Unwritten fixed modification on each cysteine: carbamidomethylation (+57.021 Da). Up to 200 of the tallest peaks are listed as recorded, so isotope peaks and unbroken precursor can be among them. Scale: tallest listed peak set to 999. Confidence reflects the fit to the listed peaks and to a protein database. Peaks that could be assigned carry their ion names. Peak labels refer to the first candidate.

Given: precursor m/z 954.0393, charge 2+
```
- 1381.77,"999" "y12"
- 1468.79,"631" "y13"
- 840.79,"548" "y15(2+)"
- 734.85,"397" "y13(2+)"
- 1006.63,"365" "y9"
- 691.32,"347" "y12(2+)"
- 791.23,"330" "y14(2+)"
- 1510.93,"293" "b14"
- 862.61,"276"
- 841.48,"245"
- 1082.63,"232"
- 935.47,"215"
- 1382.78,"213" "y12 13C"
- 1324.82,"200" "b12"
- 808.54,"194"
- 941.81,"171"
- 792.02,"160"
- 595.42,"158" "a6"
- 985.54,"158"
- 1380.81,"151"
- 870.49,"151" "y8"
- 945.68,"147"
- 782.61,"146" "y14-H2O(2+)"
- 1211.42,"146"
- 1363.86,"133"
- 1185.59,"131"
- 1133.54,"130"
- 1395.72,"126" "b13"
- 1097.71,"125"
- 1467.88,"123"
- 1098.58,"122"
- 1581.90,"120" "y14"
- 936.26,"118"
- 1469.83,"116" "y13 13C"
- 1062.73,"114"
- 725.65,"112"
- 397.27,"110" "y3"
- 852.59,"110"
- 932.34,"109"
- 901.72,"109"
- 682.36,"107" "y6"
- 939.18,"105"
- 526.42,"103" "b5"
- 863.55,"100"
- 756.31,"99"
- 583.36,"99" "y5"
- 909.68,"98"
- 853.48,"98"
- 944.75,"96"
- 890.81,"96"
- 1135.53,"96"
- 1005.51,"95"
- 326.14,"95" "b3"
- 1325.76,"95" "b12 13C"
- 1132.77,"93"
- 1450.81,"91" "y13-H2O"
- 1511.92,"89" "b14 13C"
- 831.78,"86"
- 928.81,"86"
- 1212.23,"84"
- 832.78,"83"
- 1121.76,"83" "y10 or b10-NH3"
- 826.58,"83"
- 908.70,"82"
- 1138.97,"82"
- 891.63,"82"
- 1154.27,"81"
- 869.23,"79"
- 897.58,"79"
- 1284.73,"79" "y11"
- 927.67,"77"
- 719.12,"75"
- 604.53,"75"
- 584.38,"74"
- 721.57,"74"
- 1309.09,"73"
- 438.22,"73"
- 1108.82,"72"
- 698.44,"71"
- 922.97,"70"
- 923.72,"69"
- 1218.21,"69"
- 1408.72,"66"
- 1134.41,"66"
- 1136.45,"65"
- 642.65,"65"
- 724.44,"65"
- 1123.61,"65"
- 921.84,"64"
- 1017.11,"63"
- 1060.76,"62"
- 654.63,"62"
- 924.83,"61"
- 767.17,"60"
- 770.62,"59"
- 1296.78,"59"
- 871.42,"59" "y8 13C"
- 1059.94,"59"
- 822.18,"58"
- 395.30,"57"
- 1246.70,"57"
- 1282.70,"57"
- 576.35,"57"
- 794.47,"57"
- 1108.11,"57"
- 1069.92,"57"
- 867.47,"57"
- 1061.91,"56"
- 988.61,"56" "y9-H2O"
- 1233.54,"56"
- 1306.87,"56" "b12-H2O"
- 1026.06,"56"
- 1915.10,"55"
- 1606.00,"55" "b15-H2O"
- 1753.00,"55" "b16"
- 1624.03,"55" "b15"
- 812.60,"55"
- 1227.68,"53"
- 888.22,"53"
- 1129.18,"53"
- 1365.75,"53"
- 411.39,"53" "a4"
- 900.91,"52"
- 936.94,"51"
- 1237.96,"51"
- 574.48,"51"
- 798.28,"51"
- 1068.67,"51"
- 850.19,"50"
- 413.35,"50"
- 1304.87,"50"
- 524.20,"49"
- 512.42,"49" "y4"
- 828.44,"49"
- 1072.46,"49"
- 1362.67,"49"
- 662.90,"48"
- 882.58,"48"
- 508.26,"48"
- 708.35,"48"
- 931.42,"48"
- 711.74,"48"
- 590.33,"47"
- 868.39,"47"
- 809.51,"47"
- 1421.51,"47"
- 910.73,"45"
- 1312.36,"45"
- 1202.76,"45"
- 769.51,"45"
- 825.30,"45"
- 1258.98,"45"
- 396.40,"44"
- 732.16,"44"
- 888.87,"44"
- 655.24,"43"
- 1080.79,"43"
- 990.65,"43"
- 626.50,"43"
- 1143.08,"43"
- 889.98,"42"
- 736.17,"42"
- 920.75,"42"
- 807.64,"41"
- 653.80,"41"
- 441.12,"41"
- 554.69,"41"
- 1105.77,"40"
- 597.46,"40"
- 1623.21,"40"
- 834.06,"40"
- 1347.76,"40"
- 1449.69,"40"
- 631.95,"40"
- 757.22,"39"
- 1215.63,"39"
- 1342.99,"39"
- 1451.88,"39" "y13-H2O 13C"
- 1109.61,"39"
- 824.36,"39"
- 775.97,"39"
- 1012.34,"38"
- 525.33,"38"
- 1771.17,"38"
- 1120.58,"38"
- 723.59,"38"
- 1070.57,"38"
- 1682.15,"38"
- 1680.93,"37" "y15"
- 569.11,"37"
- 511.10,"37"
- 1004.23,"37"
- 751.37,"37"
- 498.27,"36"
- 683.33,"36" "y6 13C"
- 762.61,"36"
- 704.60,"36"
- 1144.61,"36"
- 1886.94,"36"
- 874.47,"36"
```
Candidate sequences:
  LLVISPYDK(+8.01)TSVADIEK(+8.01): secure
Mass error: +0.3 ppm
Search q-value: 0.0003
Protein: Ribosome-recycling factor (frr, A6QGF9)

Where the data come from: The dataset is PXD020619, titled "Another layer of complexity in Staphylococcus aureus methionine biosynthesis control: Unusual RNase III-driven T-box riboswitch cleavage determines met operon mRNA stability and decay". Biological source: Staphylococcus aureus subsp. aureus str. Newman. Proteins were proteolysed with trypsin. The data were collected using CID fragmentation. Fragment m/z values are accurate only to about 0.5.